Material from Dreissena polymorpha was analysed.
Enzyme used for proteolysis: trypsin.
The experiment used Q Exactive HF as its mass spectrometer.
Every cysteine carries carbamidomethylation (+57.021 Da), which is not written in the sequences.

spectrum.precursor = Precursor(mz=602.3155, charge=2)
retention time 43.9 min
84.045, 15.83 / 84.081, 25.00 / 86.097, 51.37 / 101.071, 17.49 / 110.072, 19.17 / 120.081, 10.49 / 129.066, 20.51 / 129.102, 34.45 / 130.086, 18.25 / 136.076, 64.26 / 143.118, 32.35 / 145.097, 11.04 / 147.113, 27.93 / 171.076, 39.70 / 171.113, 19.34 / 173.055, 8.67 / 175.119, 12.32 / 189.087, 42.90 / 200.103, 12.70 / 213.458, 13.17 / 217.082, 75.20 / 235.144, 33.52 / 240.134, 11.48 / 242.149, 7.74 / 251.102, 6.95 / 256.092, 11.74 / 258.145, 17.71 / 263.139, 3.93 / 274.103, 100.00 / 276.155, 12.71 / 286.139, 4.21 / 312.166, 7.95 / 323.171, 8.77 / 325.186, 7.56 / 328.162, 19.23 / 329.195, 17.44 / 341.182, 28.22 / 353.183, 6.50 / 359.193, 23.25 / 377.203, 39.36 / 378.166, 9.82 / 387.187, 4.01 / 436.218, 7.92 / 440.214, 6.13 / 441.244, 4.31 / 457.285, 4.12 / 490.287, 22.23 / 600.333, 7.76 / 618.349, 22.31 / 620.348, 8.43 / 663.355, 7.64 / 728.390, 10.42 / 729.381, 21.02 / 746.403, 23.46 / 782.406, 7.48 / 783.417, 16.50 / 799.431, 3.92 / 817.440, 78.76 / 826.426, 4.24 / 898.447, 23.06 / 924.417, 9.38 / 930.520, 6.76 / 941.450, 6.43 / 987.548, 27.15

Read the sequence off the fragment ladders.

Charge 2+ and m/z 602.3155 put the neutral mass of the precursor at 1202.616 Da.

y-ion series, C-terminus onward, starting at 19.018 (water plus a proton):
y1 147.113: +128.095 = K
y2 276.155: +129.042 = E
y3 377.203: +101.048 = T
y4 490.287: +113.084 = L/I
y5 618.349: +128.062 = Q
y6 746.403: +128.054 = Q
y7 817.440: +71.037 = A
y8 930.520: +113.080 = L/I
y9 987.548: +57.028 = G
MH+ exceeds the last y ion by 216.08, corresponding to tentatively D + T, or E + S, order unknown

Take a proton (1.007) as the start and read the b series from the N-terminus:
b2 217.082: +216.075 = tentatively D + T, or E + S, order unknown
b3 274.103: +57.021 = G
b4 387.187: +113.084 = L/I

Partial sequence: {216.075}GLAQQLTEK. Read L as L or I.

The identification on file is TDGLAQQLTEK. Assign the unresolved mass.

Gap 216.075 -> TD (216.075)
The whole peptide comes to 1202.614 Da, against 1202.616 measured.

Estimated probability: 99%
Fragment annotation: b3+ = 274.10; y7+ = 817.44; b2+ = 217.08; immonium L/I = 86.10; a2+ = 189.09; y3+ = 377.20; y1-H2O+ = 129.10; internal GL-CO = 143.12; y1+ = 147.11; y9+ = 987.55; immonium K-NH3 = 84.08; y6+ = 746.40; y3-H2O+ = 359.19; y5+ = 618.35; y4+ = 490.29; y6-NH3+ = 729.38; internal GL = 171.11; internal AQQ = 328.16; y1-NH3+ = 130.09; y2-H2O+ = 258.15; immonium Q = 101.07; immonium E-H2O = 84.05; y2+ = 276.16; internal AQ = 200.10; b3-H2O+ = 256.09; y6-H2O+ = 728.39; internal DG = 173.06; y5-H2O+ = 600.33; internal QL = 242.15; y8+ = 930.52; b5-H2O+ = 440.21; internal LAQQ = 441.24; internal DGL = 286.14; b4+ = 387.19; y7-H2O+ = 799.43